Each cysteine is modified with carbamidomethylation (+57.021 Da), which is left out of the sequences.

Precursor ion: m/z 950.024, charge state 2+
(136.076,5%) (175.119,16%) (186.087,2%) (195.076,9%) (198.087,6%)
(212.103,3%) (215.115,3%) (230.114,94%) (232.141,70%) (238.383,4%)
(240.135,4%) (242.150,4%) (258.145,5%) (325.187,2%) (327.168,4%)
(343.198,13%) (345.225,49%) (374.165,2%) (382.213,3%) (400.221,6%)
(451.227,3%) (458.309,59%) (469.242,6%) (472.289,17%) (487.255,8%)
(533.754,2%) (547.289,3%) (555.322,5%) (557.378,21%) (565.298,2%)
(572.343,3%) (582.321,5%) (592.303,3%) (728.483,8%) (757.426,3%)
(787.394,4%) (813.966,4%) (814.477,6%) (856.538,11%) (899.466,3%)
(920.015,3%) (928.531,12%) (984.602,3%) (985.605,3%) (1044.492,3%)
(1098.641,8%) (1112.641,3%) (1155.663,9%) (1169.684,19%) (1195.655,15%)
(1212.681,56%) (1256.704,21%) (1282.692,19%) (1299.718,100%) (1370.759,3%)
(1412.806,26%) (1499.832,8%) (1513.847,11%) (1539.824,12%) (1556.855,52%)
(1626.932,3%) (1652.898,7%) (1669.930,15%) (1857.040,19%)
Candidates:
- TQIGSLSGGNQQK[Carbamyl]VIIGR (prob. 90%)
Modifications: carbamylation on K13; Theoretical neutral mass: 1898.0334 Da; Matched intensity: 79%; Cleavages seen: 16 of 17; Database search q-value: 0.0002; Precursor neutral mass: 1898.033 Da; Residues whose order the peaks leave open: T1-Q2
Ions assigned:
1299.718 y12
230.114 b2
232.141 y2
458.309 y4
1212.681 y11
1556.855 y15
345.225 y3
1412.806 y13
557.378 y5
1282.692 y12-NH3
175.119 y1
1669.930 y16
1195.655 y11-NH3
343.198 b3
1539.824 y15-NH3
856.538 y7
1155.663 y10
487.255 b5
728.483 y6
1499.832 y14
1098.641 y9
1652.898 y16-NH3
469.242 b5-H2O
400.221 b4
258.145 internal IGS
582.321 b6-H2O
242.150 internal QI
240.135 internal IGS-H2O
212.103 b2-H2O
215.115 y2-NH3
985.605 y8+i
984.602 y8
382.213 b4-H2O
325.187 b3-H2O

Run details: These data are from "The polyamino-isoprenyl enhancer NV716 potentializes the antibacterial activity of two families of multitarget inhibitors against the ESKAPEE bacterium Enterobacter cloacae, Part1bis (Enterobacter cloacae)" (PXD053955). The specimen is from Enterobacter cloacae. Conditions of this sample: strain: ATCC 23355; material: cell lysate; extract: streptavidin enrichment of click-labelled proteins. The proteins underwent trypsin digestion. MS/MS acquired on Q Exactive Plus. Peaks come from MaxQuant's processed lists, in which most multiply charged fragments are given as 1+.